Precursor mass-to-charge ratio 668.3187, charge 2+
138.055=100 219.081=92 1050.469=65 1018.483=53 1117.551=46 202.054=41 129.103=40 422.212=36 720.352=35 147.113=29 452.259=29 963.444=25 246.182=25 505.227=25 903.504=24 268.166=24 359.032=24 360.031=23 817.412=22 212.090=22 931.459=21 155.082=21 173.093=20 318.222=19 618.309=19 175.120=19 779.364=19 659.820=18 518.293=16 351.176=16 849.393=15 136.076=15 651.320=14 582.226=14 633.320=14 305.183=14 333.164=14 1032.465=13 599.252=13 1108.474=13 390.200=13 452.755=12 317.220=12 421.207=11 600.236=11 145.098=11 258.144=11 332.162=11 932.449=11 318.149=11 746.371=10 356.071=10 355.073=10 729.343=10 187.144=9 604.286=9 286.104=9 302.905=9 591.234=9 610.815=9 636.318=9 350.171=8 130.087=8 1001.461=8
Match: AM(ox)VSNAQLDNEK
Assignment confidence: 99%
Other candidates: none close
Calculated monoisotopic mass: 1334.6136 Da | Precursor error: +6.9 ppm | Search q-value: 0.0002 | Neutral mass: 1334.623 Da
Peak identities: b2 = 219.081; y9 = 1018.483; y10 = 1117.551; y1-18 = 129.103; y1 = 147.113; y4 = 505.227; y7 = 817.412; y8 = 931.459; b2-64 = 155.082; y5 = 618.309; y3 = 390.200; y2-18 = 258.144; b3 = 318.149; y6 = 746.371; y6-17 = 729.343; parent-64(2+) = 636.318; y1-17 = 130.087; y9-17 = 1001.461

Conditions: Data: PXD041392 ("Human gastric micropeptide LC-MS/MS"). Species sampled: Homo sapiens. Digestion was done with trypsin. Mass spectrometer used: Orbitrap Fusion Lumos.